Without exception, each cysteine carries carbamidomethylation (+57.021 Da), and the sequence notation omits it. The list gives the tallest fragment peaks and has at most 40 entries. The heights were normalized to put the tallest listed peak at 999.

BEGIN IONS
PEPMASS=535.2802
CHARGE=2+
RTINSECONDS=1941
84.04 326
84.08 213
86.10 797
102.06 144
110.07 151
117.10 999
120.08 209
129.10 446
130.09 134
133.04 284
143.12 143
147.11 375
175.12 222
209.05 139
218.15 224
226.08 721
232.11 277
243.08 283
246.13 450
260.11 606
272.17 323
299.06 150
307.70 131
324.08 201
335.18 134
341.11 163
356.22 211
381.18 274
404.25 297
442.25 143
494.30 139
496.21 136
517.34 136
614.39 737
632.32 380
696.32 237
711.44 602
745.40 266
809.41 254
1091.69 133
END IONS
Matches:
1. ENDPPISVAK | 99%
Elemental formula: C46H76N12O17; Theoretical neutral mass: 1068.5451 Da; Mass error: +0.7 ppm; Matched intensity: 48%; Cleavages seen: 6 of 9; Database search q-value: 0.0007
Marked peaks: 86.10 L/I immonium, 614.39 y6, 226.08 b2-H2O, 711.44 y7, 129.10 y1-H2O, 147.11 y1, 84.04 E-H2O immonium, 404.25 y4, 218.15 y2, 84.08 K-NH3 immonium, 356.22 y7^2, 341.11 b3-H2O, 102.06 a1, 494.30 int PPISV, 517.34 y5, 130.09 y1-NH3, 307.70 y6^2

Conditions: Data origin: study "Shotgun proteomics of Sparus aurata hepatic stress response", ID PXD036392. The sample was prepared from Sparus aurata. Recorded for this sample: material: liver; trial: net handling; time: 45 days. Peptides were generated by digestion with trypsin. The mass spectrometer was Q Exactive.